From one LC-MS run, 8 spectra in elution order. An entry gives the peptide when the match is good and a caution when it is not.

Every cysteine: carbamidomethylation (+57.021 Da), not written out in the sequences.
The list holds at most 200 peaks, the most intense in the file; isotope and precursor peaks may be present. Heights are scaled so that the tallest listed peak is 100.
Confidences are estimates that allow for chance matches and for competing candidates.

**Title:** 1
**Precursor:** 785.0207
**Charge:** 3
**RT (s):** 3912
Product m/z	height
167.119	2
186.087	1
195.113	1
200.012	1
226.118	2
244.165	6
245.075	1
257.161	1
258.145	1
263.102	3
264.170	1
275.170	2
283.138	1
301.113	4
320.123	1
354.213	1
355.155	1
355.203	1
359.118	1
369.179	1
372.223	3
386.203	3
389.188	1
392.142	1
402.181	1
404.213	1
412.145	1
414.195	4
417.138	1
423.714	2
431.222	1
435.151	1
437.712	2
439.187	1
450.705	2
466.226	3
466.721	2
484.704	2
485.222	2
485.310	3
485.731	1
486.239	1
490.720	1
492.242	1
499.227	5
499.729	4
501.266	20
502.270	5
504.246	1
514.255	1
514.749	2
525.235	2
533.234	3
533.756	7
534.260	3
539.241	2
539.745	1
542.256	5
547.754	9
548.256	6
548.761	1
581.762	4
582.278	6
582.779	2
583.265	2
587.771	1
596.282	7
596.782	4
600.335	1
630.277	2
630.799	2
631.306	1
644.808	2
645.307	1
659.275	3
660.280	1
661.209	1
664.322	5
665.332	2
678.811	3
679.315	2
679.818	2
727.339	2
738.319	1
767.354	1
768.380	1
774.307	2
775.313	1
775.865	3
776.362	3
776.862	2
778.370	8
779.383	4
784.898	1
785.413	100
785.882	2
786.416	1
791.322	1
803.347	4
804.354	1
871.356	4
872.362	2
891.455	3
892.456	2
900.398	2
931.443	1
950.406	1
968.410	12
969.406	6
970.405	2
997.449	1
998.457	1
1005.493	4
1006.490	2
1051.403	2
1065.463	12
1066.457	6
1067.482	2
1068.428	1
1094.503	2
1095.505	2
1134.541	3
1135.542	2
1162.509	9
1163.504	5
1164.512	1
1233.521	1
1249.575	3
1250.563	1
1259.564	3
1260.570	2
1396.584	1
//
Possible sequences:
- YGPQYGHPPPPPPPPDYGPHAD, secure
Peptide ends: one end was not made by the enzyme
What each peak is: 1065.463 [y10]; 968.410 [y9]; 547.754 [b10²⁺]; 1162.509 [y11]; 596.282 [b11²⁺]; 1066.457 [y10 iso1]; 548.256 [b10²⁺ iso1]; 969.406 [y9 iso1]; 499.227 [b9²⁺]; 1163.504 [y11 iso1]; 803.347 [b7]; 596.782 [b11²⁺ iso1]; 581.762 [y11²⁺]; 871.356 [y8]; 499.729 [b9²⁺ iso1]; 659.275 [y6]; 678.811 [y13²⁺]; 776.362 [y15²⁺ iso1]; 533.234 [y10²⁺]; 775.865 [y15²⁺]; 1259.564 [y12]; 644.808 [b12²⁺]; 583.265 [int. PQYGH]; 774.307 [y7]; 1260.570 [y12 iso1]; 1094.503 [b10]; 679.315 [y19³⁺]; 900.398 [b8]; 776.862 [y15²⁺ iso2]; 970.405 [y9 iso2]; 539.241 [b10-NH3²⁺]; 450.705 [b8²⁺]; 872.362 [y8 iso1]; 1095.505 [b10 iso1]; 727.339 [y14²⁺]; 484.704 [y9²⁺]; 950.406 [y9-H2O]; 804.354 [b7 iso1]; 1164.512 [y11 iso2]; 548.761 [b10²⁺ iso2]; 645.307 [b12²⁺ iso1]; 587.771 [b11-NH3²⁺]; 997.449 [b9]; 775.313 [y7 iso1]; 490.720 [b9-NH3²⁺]; 660.280 [y6 iso1]; 998.457 [b9 iso1]; 539.745 [b10-NH3²⁺ iso1]; 283.138 [int. GPQ]; 504.246 [int. PPPPD]; 439.187 [y4]; 402.181 [b7²⁺]

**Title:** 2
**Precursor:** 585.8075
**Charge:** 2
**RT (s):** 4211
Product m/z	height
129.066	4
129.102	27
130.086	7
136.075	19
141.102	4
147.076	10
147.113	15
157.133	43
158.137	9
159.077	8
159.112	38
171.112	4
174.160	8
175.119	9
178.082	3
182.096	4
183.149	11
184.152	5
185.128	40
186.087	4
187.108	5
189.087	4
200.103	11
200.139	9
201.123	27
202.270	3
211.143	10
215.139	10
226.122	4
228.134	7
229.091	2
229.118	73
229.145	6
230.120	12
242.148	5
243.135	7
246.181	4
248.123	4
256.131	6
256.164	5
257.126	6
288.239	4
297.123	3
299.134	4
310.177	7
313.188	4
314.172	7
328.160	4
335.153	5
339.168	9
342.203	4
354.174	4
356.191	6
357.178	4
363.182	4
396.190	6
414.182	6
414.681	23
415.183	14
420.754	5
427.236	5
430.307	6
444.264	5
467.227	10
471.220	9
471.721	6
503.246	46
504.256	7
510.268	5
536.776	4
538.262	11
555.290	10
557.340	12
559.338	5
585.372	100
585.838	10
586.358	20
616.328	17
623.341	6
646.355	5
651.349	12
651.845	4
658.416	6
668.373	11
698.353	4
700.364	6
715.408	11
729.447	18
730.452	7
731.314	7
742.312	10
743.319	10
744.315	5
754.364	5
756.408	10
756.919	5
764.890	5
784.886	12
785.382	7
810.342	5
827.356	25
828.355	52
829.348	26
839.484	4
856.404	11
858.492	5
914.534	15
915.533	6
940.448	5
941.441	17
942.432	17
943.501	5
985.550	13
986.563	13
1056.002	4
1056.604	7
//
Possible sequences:
- GAAQNIIPASTGA, probable
Peptide ends: one end was not made by the enzyme
What each peak is: 503.246 [y6]; 616.328 [y7]; 651.349 [b7-NH3]; 200.103 [b3]; 538.262 [b6-NH3]; 668.373 [b7]; 147.076 [y2]; 555.290 [b6]; 335.153 [y4]; 129.066 [b2]; 248.123 [y3]; 182.096 [b3-H2O]; 328.160 [b4]

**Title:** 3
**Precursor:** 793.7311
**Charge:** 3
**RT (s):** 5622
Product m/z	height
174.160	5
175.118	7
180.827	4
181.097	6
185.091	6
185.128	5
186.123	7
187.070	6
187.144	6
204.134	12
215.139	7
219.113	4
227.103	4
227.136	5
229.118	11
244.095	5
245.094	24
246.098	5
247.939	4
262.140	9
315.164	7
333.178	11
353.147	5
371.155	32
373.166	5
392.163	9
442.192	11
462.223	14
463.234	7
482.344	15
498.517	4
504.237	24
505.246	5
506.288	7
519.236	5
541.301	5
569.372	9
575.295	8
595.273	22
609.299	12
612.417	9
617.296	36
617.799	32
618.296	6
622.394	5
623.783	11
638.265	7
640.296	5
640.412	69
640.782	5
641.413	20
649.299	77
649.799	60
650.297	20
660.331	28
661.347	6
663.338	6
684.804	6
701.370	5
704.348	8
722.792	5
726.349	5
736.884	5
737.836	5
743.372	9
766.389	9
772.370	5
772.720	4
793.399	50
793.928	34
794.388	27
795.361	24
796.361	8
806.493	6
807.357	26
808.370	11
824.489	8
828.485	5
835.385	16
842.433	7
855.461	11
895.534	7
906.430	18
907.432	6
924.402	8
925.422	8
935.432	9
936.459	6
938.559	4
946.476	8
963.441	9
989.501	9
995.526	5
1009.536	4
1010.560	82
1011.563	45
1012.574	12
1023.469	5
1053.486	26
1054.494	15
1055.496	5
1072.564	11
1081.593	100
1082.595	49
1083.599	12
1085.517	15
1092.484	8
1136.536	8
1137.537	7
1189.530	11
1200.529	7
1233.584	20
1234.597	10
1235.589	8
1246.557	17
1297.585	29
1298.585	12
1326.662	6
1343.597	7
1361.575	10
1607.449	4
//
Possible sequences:
- RVIISAPSADAPMFVMGMNQDK picked at isotope +1, probable
What each peak is: 1081.593 [b11]; 1010.560 [b10]; 649.299 [y11²⁺]; 640.412 [b6]; 649.799 [y11²⁺ iso1]; 1082.595 [b11 iso1]; 1011.563 [b10 iso1]; 371.155 [int. PSAD]; 1297.585 [y11]; 1053.486 [y20-NH3²⁺]; 504.237 [y4]; 641.413 [b6 iso1]; 650.297 [y11²⁺ iso2]; 482.344 [b4]; 1012.574 [b10 iso2]; 1298.585 [y11 iso1]; 1083.599 [b11 iso2]; 442.192 [int. PSADA]; 612.417 [a6]; 262.140 [y2]; 569.372 [b5]; 824.489 [b8]; 895.534 [b9]; 1200.529 [y10]; 684.804 [y12²⁺]; 806.493 [b8-H2O]; 622.394 [b6-H2O]; 640.782 [y11-NH3²⁺]; 373.166 [y3-NH3]; 640.296 [y11-H2O²⁺]; 541.301 [b11²⁺]

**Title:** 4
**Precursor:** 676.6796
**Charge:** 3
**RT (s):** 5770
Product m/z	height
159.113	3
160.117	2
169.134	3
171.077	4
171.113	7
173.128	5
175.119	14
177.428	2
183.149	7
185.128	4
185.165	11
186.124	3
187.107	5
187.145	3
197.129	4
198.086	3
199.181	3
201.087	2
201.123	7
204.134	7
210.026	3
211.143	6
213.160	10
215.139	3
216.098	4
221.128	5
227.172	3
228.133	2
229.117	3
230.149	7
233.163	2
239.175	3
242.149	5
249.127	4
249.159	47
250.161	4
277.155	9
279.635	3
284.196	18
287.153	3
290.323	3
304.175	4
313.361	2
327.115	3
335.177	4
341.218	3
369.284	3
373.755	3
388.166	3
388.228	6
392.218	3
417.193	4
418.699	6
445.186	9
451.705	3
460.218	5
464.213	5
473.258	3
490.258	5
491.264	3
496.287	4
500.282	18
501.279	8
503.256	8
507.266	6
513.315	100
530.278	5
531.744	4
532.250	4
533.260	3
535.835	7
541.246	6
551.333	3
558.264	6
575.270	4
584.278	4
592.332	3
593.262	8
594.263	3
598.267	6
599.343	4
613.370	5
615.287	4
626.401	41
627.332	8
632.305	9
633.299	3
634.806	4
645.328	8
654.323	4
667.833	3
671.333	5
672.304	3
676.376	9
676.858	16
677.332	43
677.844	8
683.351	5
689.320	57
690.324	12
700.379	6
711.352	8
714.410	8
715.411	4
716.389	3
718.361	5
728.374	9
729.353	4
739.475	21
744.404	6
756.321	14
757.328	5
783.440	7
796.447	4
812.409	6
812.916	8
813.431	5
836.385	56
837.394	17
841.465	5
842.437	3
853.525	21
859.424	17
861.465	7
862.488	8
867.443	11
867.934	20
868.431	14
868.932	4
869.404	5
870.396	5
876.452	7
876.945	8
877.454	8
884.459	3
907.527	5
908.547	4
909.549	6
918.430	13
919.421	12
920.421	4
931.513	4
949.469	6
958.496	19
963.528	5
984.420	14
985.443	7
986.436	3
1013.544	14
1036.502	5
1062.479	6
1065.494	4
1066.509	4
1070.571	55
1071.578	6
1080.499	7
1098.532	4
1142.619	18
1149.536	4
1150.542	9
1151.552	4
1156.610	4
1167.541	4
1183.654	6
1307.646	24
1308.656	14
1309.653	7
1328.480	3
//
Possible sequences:
- YLQSTKPIIDLYEEMGK, secure
Peptide ends: one end was not made by the enzyme
What each peak is: 249.159 [a2]; 1307.646 [y11]; 867.934 [y15-NH3²⁺]; 1142.619 [b10-NH3]; 756.321 [y6]; 868.431 [y15-NH3²⁺ iso1]; 984.420 [y8]; 1308.656 [y11 iso1]; 867.443 [y15-H2O²⁺]; 277.155 [b2]; 593.262 [y5]; 645.328 [y11-H2O²⁺]; 812.916 [y14²⁺ iso1]; 1080.499 [y9-NH3]; 876.452 [y15²⁺]; 1309.653 [y11 iso2]; 204.134 [y2]; 812.409 [y14²⁺]; 869.404 [y7]; 464.213 [y4]; 757.328 [y6 iso1]; 187.107 [y2-NH3]; 250.161 [a2 iso1]; 654.323 [y11²⁺]; 931.513 [b8]; 335.177 [y3]; 575.270 [b5-H2O]; 868.932 [y15-NH3²⁺ iso2]; 594.263 [y5 iso1]; 186.124 [y2-H2O]

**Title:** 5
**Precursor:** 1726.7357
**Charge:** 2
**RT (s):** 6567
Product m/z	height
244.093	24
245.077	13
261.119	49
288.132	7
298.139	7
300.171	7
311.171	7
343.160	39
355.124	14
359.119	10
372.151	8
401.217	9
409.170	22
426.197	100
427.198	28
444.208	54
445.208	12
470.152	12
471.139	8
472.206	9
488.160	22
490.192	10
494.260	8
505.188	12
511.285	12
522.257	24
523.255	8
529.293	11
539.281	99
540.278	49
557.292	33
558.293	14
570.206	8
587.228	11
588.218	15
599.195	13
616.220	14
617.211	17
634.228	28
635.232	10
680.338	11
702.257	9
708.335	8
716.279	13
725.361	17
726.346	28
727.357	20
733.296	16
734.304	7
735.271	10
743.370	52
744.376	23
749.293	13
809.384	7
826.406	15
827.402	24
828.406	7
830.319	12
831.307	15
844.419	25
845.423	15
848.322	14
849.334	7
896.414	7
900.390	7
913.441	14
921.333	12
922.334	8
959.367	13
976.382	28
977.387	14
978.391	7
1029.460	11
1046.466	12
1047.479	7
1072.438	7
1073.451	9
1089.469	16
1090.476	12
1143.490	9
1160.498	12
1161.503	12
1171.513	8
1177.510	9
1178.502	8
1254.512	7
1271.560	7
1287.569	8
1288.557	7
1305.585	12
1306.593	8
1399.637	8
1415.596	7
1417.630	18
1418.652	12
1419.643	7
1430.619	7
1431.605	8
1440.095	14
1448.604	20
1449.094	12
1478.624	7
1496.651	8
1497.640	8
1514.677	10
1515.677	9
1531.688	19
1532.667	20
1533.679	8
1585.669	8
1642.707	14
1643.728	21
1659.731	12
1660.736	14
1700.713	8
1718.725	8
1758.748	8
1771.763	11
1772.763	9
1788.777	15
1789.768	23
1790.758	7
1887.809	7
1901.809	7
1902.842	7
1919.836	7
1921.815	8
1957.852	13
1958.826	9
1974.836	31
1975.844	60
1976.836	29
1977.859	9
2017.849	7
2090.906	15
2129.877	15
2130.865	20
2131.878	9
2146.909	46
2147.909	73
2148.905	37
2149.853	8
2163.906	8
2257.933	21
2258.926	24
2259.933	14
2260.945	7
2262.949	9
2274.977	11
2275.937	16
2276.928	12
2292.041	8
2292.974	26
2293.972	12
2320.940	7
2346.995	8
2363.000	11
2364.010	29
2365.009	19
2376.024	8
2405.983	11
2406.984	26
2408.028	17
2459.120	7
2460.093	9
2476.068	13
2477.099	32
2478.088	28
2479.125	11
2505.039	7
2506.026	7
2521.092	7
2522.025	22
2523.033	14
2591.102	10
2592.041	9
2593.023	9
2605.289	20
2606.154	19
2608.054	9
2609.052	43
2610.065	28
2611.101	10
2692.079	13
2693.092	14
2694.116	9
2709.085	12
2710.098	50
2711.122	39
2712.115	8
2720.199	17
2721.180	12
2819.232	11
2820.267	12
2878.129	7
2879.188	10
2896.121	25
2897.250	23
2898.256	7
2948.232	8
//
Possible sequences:
- DNLTLWTSDMQGDGEEQN(+0.98)KEALQDVEDENQ, uncertain
- DNLTLWTSDMQGDGEEQ(+0.98)NKEALQDVEDENQ, uncertain
The peaks do not settle the modification site.
What each peak is (best match): 426.197 [b4-H2O]; 539.281 [b5-H2O]; 2147.909 [y19]; 1975.844 [y17]; 444.208 [b4]; 743.370 [b6]; 2710.098 [y24]; 261.119 [y2]; 2146.909 [b19-NH3]; 2609.052 [y23]; 343.160 [b3]; 2711.122 [y24 iso1]; 2148.905 [y19 iso1]; 557.292 [b5]; 2477.099 [b22]; 1976.836 [y17 iso1]; 2364.010 [b21]; 634.228 [y5]; 726.346 [b6-NH3]; 976.382 [y8]; 2478.088 [b22 iso1]; 2610.065 [y23 iso1]; 427.198 [b4-H2O iso1]; 2292.974 [b20]; 2406.984 [y21]; 2896.121 [y25]; 844.419 [b7]; 827.402 [b7-NH3]; 2258.926 [y20-H2O iso1]; 244.093 [y2-NH3]; 744.376 [b6 iso1]; 1789.768 [y15]; 2522.025 [y22]; 488.160 [y4-NH3]; 2257.933 [y20-H2O]; 1643.728 [y14-NH3]; 1532.667 [y13]; 1448.604 [y25²⁺]; 2130.865 [y19-H2O iso1]; 2365.009 [b21 iso1]; 1417.630 [y12]; 617.211 [y5-NH3]; 725.361 [b6-H2O]; 2720.199 [b24]; 1089.469 [y9]; 733.296 [y6]; 2275.937 [y20]; 2129.877 [y19-H2O]; 831.307 [y7-NH3]; 826.406 [b7-H2O]; 845.423 [b7 iso1]; 913.441 [b8-H2O]; 977.387 [y8 iso1]; 1660.736 [y14]; 2259.933 [y20-H2O iso2]; 558.293 [b5 iso1]; 616.220 [y5-H2O]; 2523.033 [y22 iso1]; 1642.707 [y14-H2O]; 848.322 [y7]; 2693.092 [y24-H2O iso1]; 1440.095 [y25-NH3²⁺]; 1957.852 [y17-H2O]; 245.077 [int. ED]; 959.367 [y8-NH3]; 716.279 [y6-NH3]; 2692.079 [y24-H2O]; 830.319 [y7-H2O]; 2721.180 [b24 iso1]; 445.208 [b4 iso1]; 2293.972 [b20 iso1]; 505.188 [y4]; 1160.498 [y10]; 2276.928 [y20 iso1]; 1305.585 [b11]; 1046.466 [b9]; 1161.503 [y10 iso1]; 1090.476 [y9 iso1]; 1029.460 [b9-NH3]; 2274.977 [b20-H2O]; 529.293 [a5]; 1771.763 [y15-H2O]; 2819.232 [b25]; 635.232 [y5 iso1]; 2879.188 [y25-NH3]; 490.192 [int. WTSD]; 1514.677 [y13-H2O]; 359.119 [int. DEN]; 1958.826 [y17-NH3]; 401.217 [int. TLW]; 1177.510 [b10]; 2460.093 [b22-NH3]; 2131.878 [y19-H2O iso2]; 2592.041 [y23-NH3]; 2694.116 [y24-H2O iso2]; 2593.023 [y23-NH3 iso1]; 472.206 [int. QDVE]; 1515.677 [y13-H2O iso1]; 1772.763 [y15-H2O iso1]; 1143.490 [y10-NH3]; 1073.451 [b19-H2O²⁺]; 2948.232 [b26]; 1287.569 [b11-H2O]; 2712.115 [y24 iso2]; 2163.906 [b19]; 2346.995 [b21-NH3]; 372.151 [y3-H2O]; 1399.637 [y12-H2O]; 1533.679 [y13 iso1]; 1306.593 [b11 iso1]; 300.171 [int. LW]; 2878.129 [y25-H2O]; 978.391 [y8 iso2]; 828.406 [b7-NH3 iso1]; 288.132 [int. WT]; 1288.557 [b11-NH3]; 1072.438 [y9-NH3]; 734.304 [y6 iso1]; 1790.758 [y15 iso1]; 1901.809 [y16-NH3]; 2260.945 [y20-H2O iso3]; 1271.560 [y11-H2O]

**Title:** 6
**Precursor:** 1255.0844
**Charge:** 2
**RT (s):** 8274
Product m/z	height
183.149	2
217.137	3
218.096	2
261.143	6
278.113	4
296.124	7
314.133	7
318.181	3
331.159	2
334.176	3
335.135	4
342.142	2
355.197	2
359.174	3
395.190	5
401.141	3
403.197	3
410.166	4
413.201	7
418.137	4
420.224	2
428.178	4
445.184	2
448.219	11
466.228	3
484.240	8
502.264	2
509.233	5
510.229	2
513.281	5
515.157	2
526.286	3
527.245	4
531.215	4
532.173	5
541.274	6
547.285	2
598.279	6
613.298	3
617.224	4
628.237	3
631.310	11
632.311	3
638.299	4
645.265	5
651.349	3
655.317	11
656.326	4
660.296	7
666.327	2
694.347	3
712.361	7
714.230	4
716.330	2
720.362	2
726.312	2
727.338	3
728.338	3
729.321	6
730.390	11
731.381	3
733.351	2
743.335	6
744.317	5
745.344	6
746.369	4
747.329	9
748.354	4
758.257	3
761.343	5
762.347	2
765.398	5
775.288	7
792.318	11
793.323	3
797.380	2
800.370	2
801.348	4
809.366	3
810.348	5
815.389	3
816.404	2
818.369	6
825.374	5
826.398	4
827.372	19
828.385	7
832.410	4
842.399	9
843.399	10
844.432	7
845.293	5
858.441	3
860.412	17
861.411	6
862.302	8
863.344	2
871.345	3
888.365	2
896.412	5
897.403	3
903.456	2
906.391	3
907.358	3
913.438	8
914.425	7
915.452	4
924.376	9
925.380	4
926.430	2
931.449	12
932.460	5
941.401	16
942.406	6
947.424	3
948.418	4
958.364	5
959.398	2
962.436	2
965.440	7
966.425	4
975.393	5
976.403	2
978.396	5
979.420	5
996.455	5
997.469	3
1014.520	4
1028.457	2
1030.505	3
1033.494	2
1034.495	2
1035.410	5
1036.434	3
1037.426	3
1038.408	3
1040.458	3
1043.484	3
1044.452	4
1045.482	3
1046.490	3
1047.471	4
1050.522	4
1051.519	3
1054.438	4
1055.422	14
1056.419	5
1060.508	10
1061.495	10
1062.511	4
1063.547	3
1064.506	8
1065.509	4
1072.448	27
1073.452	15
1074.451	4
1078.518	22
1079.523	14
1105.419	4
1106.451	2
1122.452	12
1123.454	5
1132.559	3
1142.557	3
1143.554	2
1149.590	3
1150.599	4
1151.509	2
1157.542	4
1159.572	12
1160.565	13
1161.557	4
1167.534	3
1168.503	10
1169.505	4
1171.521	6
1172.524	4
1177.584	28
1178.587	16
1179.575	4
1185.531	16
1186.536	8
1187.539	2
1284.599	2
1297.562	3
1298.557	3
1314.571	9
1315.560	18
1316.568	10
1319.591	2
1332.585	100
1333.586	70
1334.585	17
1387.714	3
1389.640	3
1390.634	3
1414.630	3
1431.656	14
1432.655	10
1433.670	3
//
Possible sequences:
- IGYNPDTVAFVPISGWNGDNMLE, secure
Peptide ends: one end was not made by the enzyme
What each peak is: 1332.585 [y12]; 1333.586 [y12 iso1]; 1177.584 [b11]; 1078.518 [b10]; 1315.560 [y12-NH3]; 860.412 [b8]; 1334.585 [y12 iso2]; 1178.587 [b11 iso1]; 1431.656 [y13]; 1079.523 [b10 iso1]; 1160.565 [b11-NH3]; 1122.452 [y10]; 1159.572 [b11-H2O]; 931.449 [b9]; 448.219 [b4]; 792.318 [y7]; 655.317 [int. PISGWN]; 631.310 [int. PDTVAF]; 1432.655 [y13 iso1]; 843.399 [b8-H2O iso1]; 1316.568 [y12-NH3 iso1]; 1061.495 [b10-NH3]; 1060.508 [b10-H2O]; 842.399 [b8-H2O]; 1314.571 [y12-H2O]; 913.438 [b9-H2O]; 484.240 [int. PDTVA]; 914.425 [b9-NH3]; 314.133 [int. PDT]; 775.288 [y7-NH3]; 296.124 [int. PDT-H2O]; 413.201 [int. PDTV]; 660.296 [b6]; 861.411 [b8 iso1]; 541.274 [int. PISGW]; 743.335 [b7-H2O]; 261.143 [y2]; 744.317 [b7-NH3]; 761.343 [b7]; 1123.454 [y10 iso1]; 1035.410 [y9]; 978.396 [y8]; 932.460 [b9 iso1]; 335.135 [int. GYN]; 1050.522 [a10]; 278.113 [int. YN]; 1105.419 [y10-NH3]; 1150.599 [a11 iso1]; 428.178 [int. NPDT]; 656.326 [int. PISGWN iso1]; 418.137 [int. GDNM]; 1149.590 [a11]; 1414.630 [y13-NH3]; 1051.519 [a10 iso1]; 632.311 [int. PDTVAF iso1]; 318.181 [int. VAF]; 793.323 [y7 iso1]; 1387.714 [b13]; 359.174 [int. NML]; 1433.670 [y13 iso2]; 401.141 [int. NGDN]; 334.176 [b3]; 762.347 [b7 iso1]; 903.456 [a9]; 420.224 [a4]; 733.351 [a7]; 445.184 [int. SGWN]; 355.197 [int. PISG]

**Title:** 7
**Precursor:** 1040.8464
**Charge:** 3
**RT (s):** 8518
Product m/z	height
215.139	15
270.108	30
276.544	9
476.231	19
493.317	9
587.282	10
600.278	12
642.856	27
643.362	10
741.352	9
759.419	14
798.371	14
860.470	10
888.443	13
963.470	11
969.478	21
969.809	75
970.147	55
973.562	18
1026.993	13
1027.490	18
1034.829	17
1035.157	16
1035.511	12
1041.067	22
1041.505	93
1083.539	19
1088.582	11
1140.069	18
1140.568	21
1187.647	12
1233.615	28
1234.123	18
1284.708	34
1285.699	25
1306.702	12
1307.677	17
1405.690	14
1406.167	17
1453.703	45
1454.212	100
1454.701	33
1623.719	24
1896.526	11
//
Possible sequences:
- TIPGDTAWLLYDTYGFPVDLTGLIAEEK, carrying a sodium ion in place of a proton (+21.982 Da) at an undetermined site, uncertain
What each peak is: 1454.212 [y26²⁺ iso1]; 1453.703 [y26²⁺]; 1284.708 [y12]; 1454.701 [y26²⁺ iso2]; 270.108 [int. PGD]; 642.856 [y12²⁺]; 1140.568 [y20²⁺ iso1]; 969.478 [y26³⁺]; 476.231 [y4]; 1083.539 [y19²⁺]; 973.562 [y9]; 1140.069 [y20²⁺]; 1027.490 [y18²⁺ iso1]; 1034.829 [precursor-H2O³⁺]; 1035.157 [precursor-H2O³⁺ iso1]; 215.139 [b2]; 759.419 [y7]; 1026.993 [y18²⁺]; 1187.647 [y11]; 1088.582 [y10]; 860.470 [y8]; 643.362 [y12²⁺ iso1]

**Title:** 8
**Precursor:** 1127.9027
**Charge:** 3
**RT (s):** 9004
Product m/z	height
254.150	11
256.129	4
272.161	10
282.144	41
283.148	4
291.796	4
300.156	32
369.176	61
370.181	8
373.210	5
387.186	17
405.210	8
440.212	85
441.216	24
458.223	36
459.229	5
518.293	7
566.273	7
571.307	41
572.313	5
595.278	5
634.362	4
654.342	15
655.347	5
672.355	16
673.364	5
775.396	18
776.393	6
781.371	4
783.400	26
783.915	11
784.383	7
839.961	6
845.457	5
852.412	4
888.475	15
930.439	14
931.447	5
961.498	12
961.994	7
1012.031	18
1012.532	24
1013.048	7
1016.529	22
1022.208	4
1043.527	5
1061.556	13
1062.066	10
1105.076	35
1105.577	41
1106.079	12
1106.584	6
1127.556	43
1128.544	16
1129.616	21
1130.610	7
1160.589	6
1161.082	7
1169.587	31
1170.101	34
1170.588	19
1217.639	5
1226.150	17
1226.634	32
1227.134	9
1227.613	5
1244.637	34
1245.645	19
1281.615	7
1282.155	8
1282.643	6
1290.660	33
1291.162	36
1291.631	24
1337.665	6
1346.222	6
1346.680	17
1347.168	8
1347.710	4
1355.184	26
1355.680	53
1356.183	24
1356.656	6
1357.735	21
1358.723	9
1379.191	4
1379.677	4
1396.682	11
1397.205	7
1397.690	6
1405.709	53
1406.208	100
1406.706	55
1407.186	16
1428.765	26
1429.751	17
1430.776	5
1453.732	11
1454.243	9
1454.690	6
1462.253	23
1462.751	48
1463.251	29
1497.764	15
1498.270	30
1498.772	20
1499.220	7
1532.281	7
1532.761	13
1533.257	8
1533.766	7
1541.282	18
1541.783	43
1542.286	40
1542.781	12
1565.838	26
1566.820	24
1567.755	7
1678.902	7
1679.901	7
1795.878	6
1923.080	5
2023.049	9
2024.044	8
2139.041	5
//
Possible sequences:
- EVASQVGVPLQDLMVRN(+0.98)DSPCGTTIGPILASR, outside chance
- EVASQ(+0.98)VGVPLQDLMVRNDSPCGTTIGPILASR, outside chance
What each peak is (best match): 369.176 [b4-H2O]; 1541.783 [y29²⁺]; 282.144 [b3-H2O]; 1542.286 [y29²⁺ iso1]; 300.156 [b3]; 1498.270 [y28²⁺]; 1566.820 [b15]; 1498.772 [y28²⁺ iso1]; 387.186 [b4]; 1429.751 [y14]; 1542.781 [y29²⁺ iso2]; 272.161 [a3]; 370.181 [b4-H2O iso1]; 283.148 [b3-H2O iso1]

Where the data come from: Organism(s): Cricetulus griseus. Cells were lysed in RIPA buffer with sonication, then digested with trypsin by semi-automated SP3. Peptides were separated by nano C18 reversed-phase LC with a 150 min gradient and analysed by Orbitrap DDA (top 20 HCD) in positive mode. Sample details: strain: CHO-K1 (monoclonal antibody producing); material: cells; medium: SFM-II; treatment: temperature shift to 31 °C. The peptides result from digestion with trypsin. Tandem mass spectra were obtained on Orbitrap Eclipse by means of HCD fragmentation.